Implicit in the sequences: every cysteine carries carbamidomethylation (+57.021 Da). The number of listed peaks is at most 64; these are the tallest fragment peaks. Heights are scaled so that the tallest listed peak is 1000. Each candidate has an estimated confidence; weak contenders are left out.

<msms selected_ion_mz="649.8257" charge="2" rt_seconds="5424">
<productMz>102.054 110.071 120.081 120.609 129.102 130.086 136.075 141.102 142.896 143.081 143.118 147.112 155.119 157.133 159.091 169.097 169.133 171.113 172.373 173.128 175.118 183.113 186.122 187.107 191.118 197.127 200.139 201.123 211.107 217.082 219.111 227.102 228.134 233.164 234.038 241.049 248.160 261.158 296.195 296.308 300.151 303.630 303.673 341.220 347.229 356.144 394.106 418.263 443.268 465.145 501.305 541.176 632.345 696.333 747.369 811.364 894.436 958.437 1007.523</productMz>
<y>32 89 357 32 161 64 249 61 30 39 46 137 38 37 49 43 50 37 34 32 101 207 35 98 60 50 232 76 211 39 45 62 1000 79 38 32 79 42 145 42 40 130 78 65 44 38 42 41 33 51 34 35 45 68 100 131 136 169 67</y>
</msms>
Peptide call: LNIFDM[+15.9949]MAVTK
Estimated probability: 50%
Other contenders: LNIFDMM[+15.9949]AVTK (50%)
These differ only in where the modification sits.
Protein match: Small ribosomal subunit protein mS31 (MRPS31, Q92665) | Location: 256-266 | Organism: Homo sapiens
Peak assignments for the leading candidate: [(120.081, "imm. F"), (129.102, "y1-H2O+"), (130.086, "y1-NH3+"), (143.118, "internal-AV-CO"), (147.112, "y1+"), (171.113, "internal-AV"), (173.128, "internal-VT-CO"), (183.113, "internal-VT-H2O"), (200.139, "a2+"), (201.123, "internal-VT"), (211.107, "b2-NH3+"), (228.134, "b2+"), (233.164, "internal-IF-CO"), (248.160, "y2+"), (261.158, "internal-IF"), (341.220, "b3+"), (347.229, "y3+"), (394.106, "internal-DM[+15.9949]M"), (418.263, "y4+"), (465.145, "internal-DM[+15.9949]MA"), (541.176, "internal-FDM[+15.9949]M"), (632.345, "y6-CH4SO+"), (696.333, "y6+"), (747.369, "y7-CH4SO+"), (811.364, "y7+"), (894.436, "y8-CH4SO+"), (958.437, "y8+"), (1007.523, "y9-CH4SO+")]

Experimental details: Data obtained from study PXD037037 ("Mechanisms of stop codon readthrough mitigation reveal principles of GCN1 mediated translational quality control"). The study's record names Caenorhabditis elegans and Homo sapiens. Proteolytic enzyme: trypsin. The instrument was Q Exactive HF, and the fragmentation method was HCD.